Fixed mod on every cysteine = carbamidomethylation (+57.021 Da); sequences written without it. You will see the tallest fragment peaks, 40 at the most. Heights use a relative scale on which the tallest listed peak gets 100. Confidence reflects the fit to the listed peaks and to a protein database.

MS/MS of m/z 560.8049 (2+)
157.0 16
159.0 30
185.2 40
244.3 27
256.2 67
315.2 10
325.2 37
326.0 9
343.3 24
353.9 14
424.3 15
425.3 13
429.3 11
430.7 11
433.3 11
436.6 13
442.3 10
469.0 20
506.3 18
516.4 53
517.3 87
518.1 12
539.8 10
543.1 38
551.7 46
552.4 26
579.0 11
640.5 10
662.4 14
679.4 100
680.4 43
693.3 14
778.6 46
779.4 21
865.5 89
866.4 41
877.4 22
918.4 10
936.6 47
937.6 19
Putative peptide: SPASVYSGKPK [99%]
Elemental formula: C50H81N13O16
Monoisotopic mass: 1119.5924 Da
Precursor mass error: +2.5 ppm
Intensity explained: 79%
Bonds covered: 8 of 10
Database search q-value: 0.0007
Protein: MACPF domain-containing protein NSL1 (NSL1, Q9SGN6)
Taxon: Arabidopsis thaliana
Residues whose order the peaks leave open: G8-K9, P10-K11
Fragment assignments: {"a2": 157.0, "b2": 185.2, "y2": 244.3, "b3": 256.2, "a4": 315.2, "b4-H2O": 325.2, "b4": 343.3, "b5-H2O or y8-H2O++": 424.3, "y4": 429.3, "y8++": 433.3, "b5": 442.3, "y9++": 469.0, "y5": 516.4, "y10++": 517.3, "parent-H2O++": 551.7, "y6-NH3": 662.4, "y6": 679.4, "y6 M+1": 680.4, "y7": 778.6, "y7 M+1": 779.4, "y8": 865.5, "y8 M+1": 866.4, "b9": 877.4, "y9": 936.6, "y9 M+1": 937.6}

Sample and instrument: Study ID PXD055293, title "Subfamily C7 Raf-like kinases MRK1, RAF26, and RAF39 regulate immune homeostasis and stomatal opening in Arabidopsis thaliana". The sample comes from Arabidopsis thaliana. Recorded for this sample: extract: anti-GFP immunoprecipitation. Protease for the digest: trypsin. For these measurements the instrument was Orbitrap Fusion. Fragment masses are of low resolution, good to about 0.5 m/z.